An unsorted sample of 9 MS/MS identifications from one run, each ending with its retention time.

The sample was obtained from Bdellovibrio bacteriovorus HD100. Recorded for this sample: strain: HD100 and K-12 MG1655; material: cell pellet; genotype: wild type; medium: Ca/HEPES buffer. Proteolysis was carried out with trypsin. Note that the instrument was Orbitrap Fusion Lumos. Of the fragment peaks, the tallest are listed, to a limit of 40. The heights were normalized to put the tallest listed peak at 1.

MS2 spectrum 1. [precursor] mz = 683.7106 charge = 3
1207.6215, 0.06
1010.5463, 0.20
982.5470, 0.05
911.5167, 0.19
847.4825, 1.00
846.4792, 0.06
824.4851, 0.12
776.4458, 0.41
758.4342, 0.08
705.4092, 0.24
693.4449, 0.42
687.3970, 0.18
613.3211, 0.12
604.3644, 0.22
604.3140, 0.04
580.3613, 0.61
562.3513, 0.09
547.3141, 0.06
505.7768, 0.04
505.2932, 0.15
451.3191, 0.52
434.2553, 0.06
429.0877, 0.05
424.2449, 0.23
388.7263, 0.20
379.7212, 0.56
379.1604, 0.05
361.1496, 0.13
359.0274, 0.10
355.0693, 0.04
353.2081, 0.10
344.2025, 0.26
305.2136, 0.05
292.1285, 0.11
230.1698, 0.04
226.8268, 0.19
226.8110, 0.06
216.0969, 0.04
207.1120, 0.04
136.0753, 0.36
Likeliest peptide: [TMTpro]-EAVTAAYQSMLEK[TMTpro], 99%
Peak annotations:
m/z 847.4825: b6
m/z 580.3613: y2
m/z 451.3191: y1
m/z 693.4449: y3
m/z 776.4458: b5
m/z 136.0753: Y immonium
m/z 705.4092: b4
m/z 604.3644: b3
m/z 1010.5463: b7
m/z 911.5167: y5
m/z 687.3970: b4-H2O
m/z 505.2932: b2
m/z 361.1496: internal-YQS-H2O
m/z 824.4851: y4
m/z 292.1285: internal-YQ
m/z 562.3513: y2-H2O
m/z 758.4342: b5-H2O
m/z 434.2553: b1
m/z 1207.6215: b9-H2O
m/z 305.2136: whole tag
m/z 379.1604: internal-YQS
m/z 982.5470: a7
m/z 216.0969: internal-QS
RT: 76.4 min

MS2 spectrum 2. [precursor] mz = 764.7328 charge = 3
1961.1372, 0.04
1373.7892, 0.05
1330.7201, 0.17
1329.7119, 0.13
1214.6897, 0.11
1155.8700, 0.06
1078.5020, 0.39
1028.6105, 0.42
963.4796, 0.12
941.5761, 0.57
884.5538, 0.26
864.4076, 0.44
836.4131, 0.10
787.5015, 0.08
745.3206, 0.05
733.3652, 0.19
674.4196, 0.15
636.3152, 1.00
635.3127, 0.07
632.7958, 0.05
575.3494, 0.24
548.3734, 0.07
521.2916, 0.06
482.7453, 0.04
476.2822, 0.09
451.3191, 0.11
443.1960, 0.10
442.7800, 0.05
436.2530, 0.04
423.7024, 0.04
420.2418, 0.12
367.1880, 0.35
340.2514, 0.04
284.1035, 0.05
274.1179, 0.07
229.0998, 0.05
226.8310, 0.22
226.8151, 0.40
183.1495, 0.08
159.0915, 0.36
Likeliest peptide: [TMTpro]-DTDPMVDWSGPLVVLTSR, 99%
Peak annotations:
m/z 636.3152: b3
m/z 941.5761: y9
m/z 864.4076: b5
m/z 1028.6105: y10
m/z 1078.5020: b7
m/z 159.0915: W immonium
m/z 884.5538: y8
m/z 575.3494: y5
m/z 733.3652: b4
m/z 1330.7201: y12 M+1
m/z 674.4196: y6
m/z 1329.7119: y12
m/z 963.4796: b6
m/z 420.2418: b1
m/z 1214.6897: y11
m/z 836.4131: a5
m/z 443.1960: internal-DPMV
m/z 476.2822: y4
m/z 787.5015: y7
m/z 274.1179: internal-WS
m/z 521.2916: b2
m/z 229.0998: internal-PM
m/z 442.7800: y8 2+
RT: 90.9 min

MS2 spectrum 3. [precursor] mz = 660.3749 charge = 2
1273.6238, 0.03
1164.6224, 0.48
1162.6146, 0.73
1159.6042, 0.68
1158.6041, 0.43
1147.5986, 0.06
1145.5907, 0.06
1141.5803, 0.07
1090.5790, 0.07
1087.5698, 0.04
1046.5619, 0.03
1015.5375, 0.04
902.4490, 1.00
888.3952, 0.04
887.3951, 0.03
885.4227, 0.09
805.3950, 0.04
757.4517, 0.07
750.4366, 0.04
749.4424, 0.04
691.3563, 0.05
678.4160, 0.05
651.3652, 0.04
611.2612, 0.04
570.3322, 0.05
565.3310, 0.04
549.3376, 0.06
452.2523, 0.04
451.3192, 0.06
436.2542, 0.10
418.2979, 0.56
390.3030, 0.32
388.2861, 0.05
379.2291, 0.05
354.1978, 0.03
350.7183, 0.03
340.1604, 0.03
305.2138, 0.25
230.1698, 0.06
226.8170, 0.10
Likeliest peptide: [TMTpro]-IPNAGMGTVR, 99%
Peak annotations:
m/z 902.4490: y9
m/z 418.2979: b1
m/z 390.3030: a1
m/z 305.2138: whole tag
m/z 885.4227: y9-NH3
m/z 757.4517: b5
m/z 691.3563: y7
m/z 651.3652: precursor-H2O 2+
m/z 805.3950: y8
m/z 1046.5619: b8
m/z 340.1604: internal-PNAG
RT: 53.2 min

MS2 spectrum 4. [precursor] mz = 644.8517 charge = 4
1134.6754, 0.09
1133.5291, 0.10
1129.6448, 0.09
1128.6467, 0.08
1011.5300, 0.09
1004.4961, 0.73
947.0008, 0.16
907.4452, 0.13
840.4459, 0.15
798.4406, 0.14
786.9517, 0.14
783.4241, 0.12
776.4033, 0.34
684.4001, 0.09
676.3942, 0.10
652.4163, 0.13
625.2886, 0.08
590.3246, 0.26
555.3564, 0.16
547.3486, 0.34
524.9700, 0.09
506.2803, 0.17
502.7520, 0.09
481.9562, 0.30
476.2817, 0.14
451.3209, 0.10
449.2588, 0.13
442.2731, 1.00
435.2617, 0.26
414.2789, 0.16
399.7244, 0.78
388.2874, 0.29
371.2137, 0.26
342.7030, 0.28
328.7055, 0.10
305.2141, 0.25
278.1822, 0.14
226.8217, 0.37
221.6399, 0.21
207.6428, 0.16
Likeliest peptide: [TMTpro]-HLEGGVNK[TMTpro]EPMWNTISR, 99%
Peak annotations:
m/z 442.2731: b1
m/z 399.7244: b5 2+
m/z 1004.4961: y8
m/z 547.3486: internal-NK[TMTpro]
m/z 776.4033: y6
m/z 481.9562: b8 3+
m/z 342.7030: b3 2+
m/z 371.2137: b4 2+
m/z 590.3246: y5
m/z 305.2141: whole tag
m/z 221.6399: b1 2+
m/z 506.2803: b7 2+
m/z 947.0008: y14 2+
m/z 555.3564: b2
m/z 414.2789: a1
m/z 840.4459: y11 2+
m/z 798.4406: b5
m/z 786.9517: b9 2+
m/z 476.2817: y4
m/z 278.1822: b2 2+
m/z 907.4452: y7
m/z 449.2588: b6 2+
m/z 783.4241: y10 2+
m/z 1133.5291: y9
m/z 676.3942: internal-NK[TMTpro]E
m/z 1011.5300: y15 2+
m/z 524.9700: b9 3+
m/z 684.4001: b3
m/z 502.7520: y8 2+
RT: 59.5 min

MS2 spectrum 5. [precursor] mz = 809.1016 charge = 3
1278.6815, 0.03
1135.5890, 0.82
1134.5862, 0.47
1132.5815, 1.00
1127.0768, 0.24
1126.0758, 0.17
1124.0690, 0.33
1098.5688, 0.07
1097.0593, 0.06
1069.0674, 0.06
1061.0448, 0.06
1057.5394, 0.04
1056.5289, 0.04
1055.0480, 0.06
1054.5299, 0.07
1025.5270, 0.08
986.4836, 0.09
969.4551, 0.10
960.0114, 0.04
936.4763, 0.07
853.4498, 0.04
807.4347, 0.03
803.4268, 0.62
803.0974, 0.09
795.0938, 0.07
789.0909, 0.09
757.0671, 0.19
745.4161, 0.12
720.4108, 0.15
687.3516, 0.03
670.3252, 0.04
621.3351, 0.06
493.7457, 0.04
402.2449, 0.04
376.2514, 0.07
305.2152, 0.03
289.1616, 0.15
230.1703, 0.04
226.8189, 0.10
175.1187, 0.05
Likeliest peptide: [TMTpro]-AMNVSEAK[TMTpro]PM[Oxidation]APRENR, 95%
Peak annotations:
m/z 803.4268: precursor-NH3 3+
m/z 289.1616: y2
m/z 745.4161: y10 2+
m/z 969.4551: y8-NH3
m/z 803.0974: precursor-H2O 3+
m/z 986.4836: y8
m/z 1025.5270: y15 2+
m/z 376.2514: b1
m/z 936.4763: b6
m/z 621.3351: b3
m/z 1069.0674: b14 2+
m/z 175.1187: y1
m/z 493.7457: y8 2+
m/z 853.4498: y12 2+
m/z 960.0114: y14 2+
m/z 305.2152: whole tag
m/z 807.4347: b5
RT: 44.9 min

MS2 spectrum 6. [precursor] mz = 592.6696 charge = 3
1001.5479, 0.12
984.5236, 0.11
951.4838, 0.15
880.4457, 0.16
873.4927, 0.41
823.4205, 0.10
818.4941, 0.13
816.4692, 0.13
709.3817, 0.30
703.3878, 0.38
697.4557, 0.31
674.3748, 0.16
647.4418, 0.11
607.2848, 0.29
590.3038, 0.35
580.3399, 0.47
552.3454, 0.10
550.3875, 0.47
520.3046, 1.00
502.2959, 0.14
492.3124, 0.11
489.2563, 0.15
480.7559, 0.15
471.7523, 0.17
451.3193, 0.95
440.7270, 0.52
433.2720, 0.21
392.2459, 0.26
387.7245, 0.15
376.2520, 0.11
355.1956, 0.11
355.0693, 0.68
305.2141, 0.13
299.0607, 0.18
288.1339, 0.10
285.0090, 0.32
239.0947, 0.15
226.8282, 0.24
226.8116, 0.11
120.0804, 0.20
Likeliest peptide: [TMTpro]-AGFENGAQFVK[TMTpro], 99%
Peak annotations:
m/z 451.3193: y1
m/z 550.3875: y2
m/z 580.3399: b3
m/z 697.4557: y3
m/z 709.3817: b4
m/z 433.2720: b2
m/z 120.0804: F immonium
m/z 880.4457: b6
m/z 951.4838: b7
m/z 305.2141: whole tag
m/z 376.2520: b1
m/z 552.3454: a3
m/z 823.4205: b5
Probable second peptide in the scan: [TMTpro]-SQPGTQGLLTWQR [z=3] - y3 489.2563, b2 520.3046, y4 590.3038, b4 674.3748, y5 703.3878, y6 816.4692, y7 873.4927, y8 1001.5479
RT: 64.5 min

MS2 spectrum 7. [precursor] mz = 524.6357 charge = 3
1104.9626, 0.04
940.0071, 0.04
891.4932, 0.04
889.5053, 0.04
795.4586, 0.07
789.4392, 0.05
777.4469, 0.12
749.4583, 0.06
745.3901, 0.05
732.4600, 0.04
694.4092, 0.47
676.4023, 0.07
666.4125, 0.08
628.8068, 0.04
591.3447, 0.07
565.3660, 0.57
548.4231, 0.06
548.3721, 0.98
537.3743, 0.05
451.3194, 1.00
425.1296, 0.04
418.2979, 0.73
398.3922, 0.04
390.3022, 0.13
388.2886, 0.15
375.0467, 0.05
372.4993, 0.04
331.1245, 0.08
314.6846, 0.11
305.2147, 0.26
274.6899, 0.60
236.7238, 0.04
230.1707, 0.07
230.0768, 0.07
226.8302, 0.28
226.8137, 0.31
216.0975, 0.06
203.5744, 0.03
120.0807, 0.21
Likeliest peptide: [TMTpro]-LFETNDPK[TMTpro], 99%
Peak annotations:
m/z 451.3194: y1
m/z 548.3721: y2
m/z 418.2979: b1
m/z 274.6899: y2 2+
m/z 565.3660: b2
m/z 694.4092: b3
m/z 305.2147: whole tag
m/z 120.0807: F immonium
m/z 390.3022: a1
m/z 777.4469: y4
m/z 666.4125: a3
m/z 331.1245: internal-TND
m/z 230.0768: internal-ND
m/z 795.4586: b4
m/z 676.4023: b3-H2O
m/z 216.0975: internal-TN
m/z 537.3743: a2
m/z 891.4932: b5-H2O
RT: 63.9 min

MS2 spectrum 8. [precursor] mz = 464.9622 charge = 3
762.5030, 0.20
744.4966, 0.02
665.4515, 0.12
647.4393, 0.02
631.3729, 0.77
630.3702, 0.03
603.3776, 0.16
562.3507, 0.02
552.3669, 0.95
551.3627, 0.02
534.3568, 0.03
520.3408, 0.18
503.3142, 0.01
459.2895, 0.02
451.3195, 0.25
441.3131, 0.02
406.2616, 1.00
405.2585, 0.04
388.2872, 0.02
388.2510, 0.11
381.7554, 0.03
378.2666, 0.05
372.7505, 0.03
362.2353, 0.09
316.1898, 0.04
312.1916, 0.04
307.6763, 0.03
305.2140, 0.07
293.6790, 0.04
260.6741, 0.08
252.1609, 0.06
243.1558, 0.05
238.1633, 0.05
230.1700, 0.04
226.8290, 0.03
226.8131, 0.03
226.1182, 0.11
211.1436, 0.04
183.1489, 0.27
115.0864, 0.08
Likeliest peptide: [TMTpro]-TPQPITK[TMTpro], 99%
Peak annotations:
m/z 406.2616: b1
m/z 552.3669: y2
m/z 631.3729: b3
m/z 183.1489: internal-PI-CO
m/z 451.3195: y1
m/z 762.5030: y4
m/z 603.3776: a3
m/z 665.4515: y3
m/z 226.1182: internal-PQ
m/z 305.2140: whole tag
m/z 378.2666: a1
m/z 211.1436: internal-PI
m/z 312.1916: internal-PIT
m/z 372.7505: y4-H2O 2+
m/z 534.3568: y2-H2O
m/z 381.7554: y4 2+
m/z 647.4393: y3-H2O
m/z 744.4966: y4-H2O
m/z 459.2895: precursor-NH3 3+
m/z 503.3142: b2
RT: 47.7 min

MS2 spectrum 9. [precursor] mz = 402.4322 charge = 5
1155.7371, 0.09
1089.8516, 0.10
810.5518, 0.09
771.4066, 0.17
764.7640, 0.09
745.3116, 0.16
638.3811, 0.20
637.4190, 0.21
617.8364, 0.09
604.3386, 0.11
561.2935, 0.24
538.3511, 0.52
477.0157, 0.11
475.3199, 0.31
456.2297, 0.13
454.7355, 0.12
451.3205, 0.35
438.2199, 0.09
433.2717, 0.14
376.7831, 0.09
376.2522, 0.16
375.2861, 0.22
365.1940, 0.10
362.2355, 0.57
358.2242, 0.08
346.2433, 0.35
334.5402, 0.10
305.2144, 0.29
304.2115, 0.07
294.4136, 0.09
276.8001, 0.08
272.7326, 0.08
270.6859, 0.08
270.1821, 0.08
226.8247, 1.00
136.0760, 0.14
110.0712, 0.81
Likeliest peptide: [TMTpro]-GASNHHVNLHVSK[TMTpro], 99%
Peak annotations:
m/z 110.0712: H immonium
m/z 362.2355: b1
m/z 538.3511: y2
m/z 451.3205: y1
m/z 305.2144: whole tag
m/z 561.2935: b8 2+
m/z 637.4190: y3
m/z 771.4066: b5
m/z 433.2717: b2
m/z 454.7355: b6 2+
m/z 365.1940: internal-NLH
m/z 334.5402: y6 3+
m/z 617.8364: b9 2+
RT: 36.9 min